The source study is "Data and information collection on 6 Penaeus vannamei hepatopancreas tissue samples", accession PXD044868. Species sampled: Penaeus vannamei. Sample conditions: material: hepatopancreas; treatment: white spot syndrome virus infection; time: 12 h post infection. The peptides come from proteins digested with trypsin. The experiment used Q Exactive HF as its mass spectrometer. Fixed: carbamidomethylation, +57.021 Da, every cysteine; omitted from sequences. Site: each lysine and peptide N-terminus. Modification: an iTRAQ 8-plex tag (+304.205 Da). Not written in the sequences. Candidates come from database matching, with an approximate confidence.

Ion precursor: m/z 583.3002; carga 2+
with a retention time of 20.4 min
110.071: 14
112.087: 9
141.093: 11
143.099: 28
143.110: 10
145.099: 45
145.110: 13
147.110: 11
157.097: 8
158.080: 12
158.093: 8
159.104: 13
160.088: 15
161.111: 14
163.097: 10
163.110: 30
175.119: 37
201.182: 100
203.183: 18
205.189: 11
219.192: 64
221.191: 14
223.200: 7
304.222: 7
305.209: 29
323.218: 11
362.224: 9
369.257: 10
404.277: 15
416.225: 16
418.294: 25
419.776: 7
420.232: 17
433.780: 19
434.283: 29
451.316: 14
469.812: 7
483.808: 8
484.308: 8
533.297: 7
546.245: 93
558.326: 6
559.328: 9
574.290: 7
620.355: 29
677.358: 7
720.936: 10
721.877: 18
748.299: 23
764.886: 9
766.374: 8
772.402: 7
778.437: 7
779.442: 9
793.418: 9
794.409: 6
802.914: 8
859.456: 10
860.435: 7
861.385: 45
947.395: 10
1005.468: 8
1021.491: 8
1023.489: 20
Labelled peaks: 546.25 (y5); 175.12 (y1); 620.36 (b3); 418.29 (b1); 748.30 (y7); 112.09 (imm R-NH3); 158.09 (y1-NH3); 574.29 (parent-H2O++)
Candidate peptides: {"LSDGPCGR": "70%"}
Neutral mass: 1164.586 Da